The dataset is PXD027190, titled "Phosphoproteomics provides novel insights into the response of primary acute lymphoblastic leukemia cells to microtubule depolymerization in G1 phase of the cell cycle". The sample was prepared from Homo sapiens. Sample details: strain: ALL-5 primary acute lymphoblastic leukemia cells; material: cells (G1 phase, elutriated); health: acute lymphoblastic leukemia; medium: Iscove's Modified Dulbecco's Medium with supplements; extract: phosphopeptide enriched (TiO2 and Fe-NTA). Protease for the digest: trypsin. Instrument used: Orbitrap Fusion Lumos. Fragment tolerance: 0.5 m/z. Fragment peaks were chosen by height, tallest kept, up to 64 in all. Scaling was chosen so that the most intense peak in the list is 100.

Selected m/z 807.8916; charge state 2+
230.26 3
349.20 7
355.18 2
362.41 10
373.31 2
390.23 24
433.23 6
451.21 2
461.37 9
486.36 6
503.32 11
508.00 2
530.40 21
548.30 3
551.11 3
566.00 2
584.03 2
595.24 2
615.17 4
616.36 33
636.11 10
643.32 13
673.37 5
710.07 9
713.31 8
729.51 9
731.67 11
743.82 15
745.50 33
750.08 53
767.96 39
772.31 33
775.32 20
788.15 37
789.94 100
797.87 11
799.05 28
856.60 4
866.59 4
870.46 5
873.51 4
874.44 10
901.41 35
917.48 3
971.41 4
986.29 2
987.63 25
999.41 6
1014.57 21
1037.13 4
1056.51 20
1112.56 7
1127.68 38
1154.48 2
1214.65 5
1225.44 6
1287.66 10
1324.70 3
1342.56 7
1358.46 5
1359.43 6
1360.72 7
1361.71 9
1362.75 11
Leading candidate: (+229.16)-C(+57.02)AS(+79.97)LEEILSQR
Confidence in the match: 99%
Elemental formula: C61[13C]4H113N17[15N]O25PS | Calculated mass: 1613.7687 Da | Precursor error: -0.0 ppm | Share of listed intensity explained: 49% | Cleavages seen: 6 of 10 | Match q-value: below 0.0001 | Protein's organism: Homo sapiens | Observed mass: 1613.769 Da | Residues the ladder does not order: C1-A2, L8-R11
Ion assignments: 390.23 (y3 or b1), 433.23 (a2), 461.37 (b2), 486.36 (y4-NH3), 503.32 (y4), 530.40 (b3-H3PO4), 616.36 (y5), 643.32 (b4-H3PO4), 713.31 (a4), 745.50 (y6), 772.31 (b5-H3PO4), 799.05 (precursor-H2O++), 856.60 (y7-H2O), 870.46 (b5), 874.44 (y7), 901.41 (b6-H3PO4), 971.41 (a6), 987.63 (y8), 999.41 (b6), 1014.57 (b7-H3PO4), 1056.51 (y9-H3PO4), 1112.56 (b7), 1127.68 (y10-H3PO4 or b8-H3PO4), 1154.48 (y9), 1214.65 (b9-H3PO4), 1342.56 (b10-H3PO4)